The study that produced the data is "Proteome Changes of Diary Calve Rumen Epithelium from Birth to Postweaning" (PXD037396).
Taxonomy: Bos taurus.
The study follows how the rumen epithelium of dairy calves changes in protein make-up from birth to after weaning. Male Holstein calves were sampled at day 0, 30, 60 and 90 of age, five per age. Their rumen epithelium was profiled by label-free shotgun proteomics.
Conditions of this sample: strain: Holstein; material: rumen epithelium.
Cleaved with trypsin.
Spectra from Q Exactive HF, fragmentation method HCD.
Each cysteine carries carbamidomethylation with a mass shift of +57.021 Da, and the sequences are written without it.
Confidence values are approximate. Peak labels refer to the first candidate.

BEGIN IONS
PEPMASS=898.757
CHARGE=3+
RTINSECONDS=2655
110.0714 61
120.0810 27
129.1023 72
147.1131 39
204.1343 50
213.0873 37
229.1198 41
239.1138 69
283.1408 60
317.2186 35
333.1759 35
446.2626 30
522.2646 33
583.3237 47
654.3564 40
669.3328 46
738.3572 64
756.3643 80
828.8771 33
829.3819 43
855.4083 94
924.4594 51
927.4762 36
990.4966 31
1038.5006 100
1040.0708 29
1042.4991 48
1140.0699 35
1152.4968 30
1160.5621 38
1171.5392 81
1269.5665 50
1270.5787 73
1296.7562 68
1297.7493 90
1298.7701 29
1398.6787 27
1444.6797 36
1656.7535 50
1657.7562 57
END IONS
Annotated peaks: y1 +K = 147.1131, y3 +GE = 333.1759, y4 +L = 446.2626, y5 +H = 583.3237, y6 +A = 654.3564, y8 +CL = 927.4762, y9 +D = 1042.4991, y10 +E = 1171.5392, y13 +SSV = 1444.6797, y15 +PD = 1656.7535, y15++ = 828.8771, b2 +HT = 239.1138, b5 +SPV = 522.2646, b6 +F = 669.3328, b7 +S = 756.3643, b9 +PA = 924.4594, b10 +N = 1038.5006, y1-H2O = 129.1023, y24-NH3++ = 1270.5787, b7-H2O = 738.3572, internal-PD = 213.0873, internal-VE = 229.1198, internal-PAN = 283.1408, H immonium = 110.0714, F immonium = 120.0810, y15++ M+1 = 829.3819, y15 M+1 = 1657.7562
Hits:
1) HTSPVFSPANPDSSVEDCLAHLGEK | 0.99
Modified residues: only the fixed ones
Calculated mass: 2693.2391 Da
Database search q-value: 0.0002
Organism: Bos taurus
Neutral mass: 2693.249 Da
Residues the ladder does not order: H1-T2, S3-V5, P8-A9, P11-D12, S13-V15, C18-L19, G23-E24